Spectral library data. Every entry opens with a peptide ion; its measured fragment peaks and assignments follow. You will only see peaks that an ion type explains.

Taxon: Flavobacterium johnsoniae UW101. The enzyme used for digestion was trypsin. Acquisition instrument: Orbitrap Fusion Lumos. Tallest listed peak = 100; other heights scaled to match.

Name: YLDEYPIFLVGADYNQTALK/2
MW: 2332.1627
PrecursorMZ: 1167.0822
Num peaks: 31
183.148 41 int(PI-CO)
211.143 47 int(PI)
229.117 16 int(LD)
245.076 49 int(DE)
249.158 52 a2
261.122 11 int(YP)
261.158 12 int(IF)
277.153 30 b2
293.112 16 int(EY)
331.233 10 y3
358.159 27 int(LDE)
358.211 69 int(PIF)
374.205 13 int(YPI)
392.180 56 b3
408.138 55 int(DEY)
432.280 22 y4
471.294 41 int(PIFL)
493.227 19 a4
521.222 28 b4
560.338 13 y5
570.362 19 int(PIFLV)
674.380 28 y6
837.442 39 y7
952.467 27 y8
1023.502 18 y9
1063.503 12 y10-NH3
1080.525 100 y10
1179.592 55 y11
1292.675 31 y12
1439.741 27 y13
1649.876 47 y15
Match probability: 0.99

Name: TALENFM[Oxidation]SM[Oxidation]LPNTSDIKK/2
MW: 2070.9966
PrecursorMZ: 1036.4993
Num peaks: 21
173.091 32 b2
242.185 8 int(IK)
243.132 14 int(LE)
275.206 22 y2
286.175 20 b3
313.150 9 int(PNT)
357.174 8 int(LEN)
388.291 14 y3
415.216 19 b4
512.235 7 b5-NH3
515.208 49 int(PNTSD)
590.349 7 y5
628.291 10 int(PNTSDI)
691.396 11 y6
884.478 10 y8-H2O
902.489 100 y8
1015.571 23 y9
1185.642 25 y11-CH4SO
1249.640 17 y11
1332.679 12 y12-CH4SO
1333.671 15 y12-CH4SO 13C
Match probability: 0.99

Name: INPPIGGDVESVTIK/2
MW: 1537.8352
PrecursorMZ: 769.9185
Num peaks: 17
147.112 25 y1
183.148 22 int(PI-CO)
211.143 10 int(PI)
228.133 29 b2
260.195 13 y2
361.243 16 y3
440.214 8 int(PIGGD)
537.265 6 int(PPIGGD)
547.343 7 y5
607.833 20 y12++
656.359 100 y13++
775.451 9 y7
1004.521 51 y10
1117.603 19 y11
1214.657 33 y12
1311.709 5 y13
1312.708 6 y13 13C
Match probability: 0.99